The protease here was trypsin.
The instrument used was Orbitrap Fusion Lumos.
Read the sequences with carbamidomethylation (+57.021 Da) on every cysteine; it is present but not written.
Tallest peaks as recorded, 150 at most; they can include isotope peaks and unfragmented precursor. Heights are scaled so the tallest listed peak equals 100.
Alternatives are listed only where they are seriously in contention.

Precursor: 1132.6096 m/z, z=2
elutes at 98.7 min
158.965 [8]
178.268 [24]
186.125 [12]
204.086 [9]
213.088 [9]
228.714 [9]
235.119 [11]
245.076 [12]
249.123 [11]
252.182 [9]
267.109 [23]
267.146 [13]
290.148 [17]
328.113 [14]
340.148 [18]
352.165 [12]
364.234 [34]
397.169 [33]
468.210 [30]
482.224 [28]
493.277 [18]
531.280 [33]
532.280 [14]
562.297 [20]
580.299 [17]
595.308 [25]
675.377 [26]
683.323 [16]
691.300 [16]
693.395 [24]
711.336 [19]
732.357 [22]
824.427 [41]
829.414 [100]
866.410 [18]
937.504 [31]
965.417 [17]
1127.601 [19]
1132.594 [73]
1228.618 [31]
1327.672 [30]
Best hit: LLHESLMLVTALNPHIGYDK
Probability: 99%
Elemental formula: C103H166N26O29S
Theoretical neutral mass: 2263.2035 Da
Error: +0.5 ppm
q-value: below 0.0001
From protein: Fumarase C C-terminal domain-containing protein (g.31437, A0A1B6FWX4)
Residues: 74-93
Order not shown by the fragments: L1-H3, A11-N13, G17-K20
Interpreted peaks: y4 = 482.224, y5 = 595.308, y6 = 732.357, y7 = 829.414, y10 = 1127.601, y11 = 1228.618, y12 = 1327.672, b3 = 364.234, b4 = 493.277, b5 = 580.299, b6 = 693.395, b7 = 824.427, b8 = 937.504, b5-18 = 562.297, b6-18 = 675.377, int PH = 235.119, int HE = 267.109